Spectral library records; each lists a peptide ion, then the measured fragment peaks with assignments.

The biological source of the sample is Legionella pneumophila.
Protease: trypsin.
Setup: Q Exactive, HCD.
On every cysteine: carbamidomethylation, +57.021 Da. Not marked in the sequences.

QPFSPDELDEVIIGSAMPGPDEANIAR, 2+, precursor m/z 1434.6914
120.081 16 immonium F
169.134 4
175.119 11 y1
197.129 7
207.113 10 int(FS-28)
208.108 9 b2-18
213.087 6 int(PD)
235.108 5 int(FS)
246.156 8 y2
302.364 7
310.212 5
325.187 5
342.130 29 int(PDE)
356.160 5 b3-17
373.187 8 b3
397.244 6
425.182 9
429.161 5 int(SPDE)
439.234 6
442.209 9 b4-18
443.193 15 b4-17
455.214 12 int(PDEL)
456.282 11
473.283 6 y4
544.320 9 y5
570.241 14 int(PDELD)
585.361 15
654.288 6 b6-18
655.269 8 b6-17
657.272 5
673.363 21 y6
699.283 8 int(PDELDE)
738.294 11
784.315 29 b7-17
798.352 9
838.540 5
885.384 5
885.442 6 y8
897.399 16 b8-17
942.465 7 y9
953.477 10
1011.443 6 b9-18
1039.517 99 y10
1050.530 41
1141.470 8 b10-17
1170.557 18 y11
1240.540 8 b11-17
1241.597 7 y12
1242.601 9 y12 isotope
1328.627 9 y13
1329.630 9 y13 isotope
1385.648 40 y14
1386.651 44 y14 isotope
1417.181 5
1426.186 100 parent-17^2+
1465.734 8 b13-18
1466.735 8 b13-18 isotope
1498.732 18 y15
1499.735 25 y15 isotope
1611.817 11 y16
1612.820 19 y16 isotope
1711.886 5
1840.932 6
1955.959 5
Match confidence: 99%

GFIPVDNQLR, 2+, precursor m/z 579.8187
110.072 2
120.081 6 immonium F
136.076 2
157.134 3
159.092 1
169.134 19 int(PV-28)
175.119 5 y1
177.103 20 a2
185.129 1
188.071 1
197.129 8 int(PV)
205.098 26 b2
211.144 1 int(IP)
212.854 4
212.864 1
263.140 4
273.160 2
302.150 1
302.362 4
312.156 3 int(PVD)
318.182 3 b3
412.717 1 y7-17^2+
421.231 33 y7^2+
513.279 1 y4-17
530.306 13 y4
554.258 1 int(PVDNQ)
628.307 1 y5-17
633.321 3
645.333 30 y5
744.402 17 y6
817.443 2
823.445 1 y7-18
824.427 3 y7-17
841.455 100 y7
888.482 1
895.443 2
954.539 2 y8
975.512 3
Match confidence: 99%

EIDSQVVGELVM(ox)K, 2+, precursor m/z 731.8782
101.071 22 immonium Q
110.072 9
120.081 26
129.102 25 y1-18
136.076 19
143.118 46
147.113 19 y1
166.086 9
171.113 24
173.128 12
175.071 11 int(DS-28)
175.119 12
185.165 13 int(LV-28)
197.129 36
198.087 10 int(SQ-18)
199.180 14
201.123 12 int(ID-28)
203.066 13 int(DS)
205.097 16
213.160 14 int(LV)
215.139 100 a2
216.098 30 int(SQ)
225.123 39 b2-18
227.175 12
229.118 13 int(ID)
233.165 10
243.134 20 b2
248.070 12
286.140 24 int(VGE)
294.148 55 y2
300.155 11 int(GEL)
302.367 19
310.089 17
312.178 61
313.114 16 int(DSQ-18)
327.203 9 int(QVV)
331.125 18 int(DSQ)
340.150 43 b3-18
357.176 10
358.161 12 b3
393.216 27 y3
399.223 11 int(VGEL)
409.172 13
426.198 12
427.182 25 b4-18
430.193 15 int(DSQV)
444.209 12 int(IDSQ)
506.301 26 y4
524.257 19
537.230 20
555.241 26 b5-18
573.251 11 b5
628.367 36 y6-64
654.310 25 b6-18
672.320 12 b6
692.365 84 y6
727.435 40 y7-64
791.433 90 y7
826.503 24 y8-64
890.502 45 y8
1105.591 11 y10
1156.621 16 y11-64
1195.583 9
1220.619 25 y11
Match confidence: 99%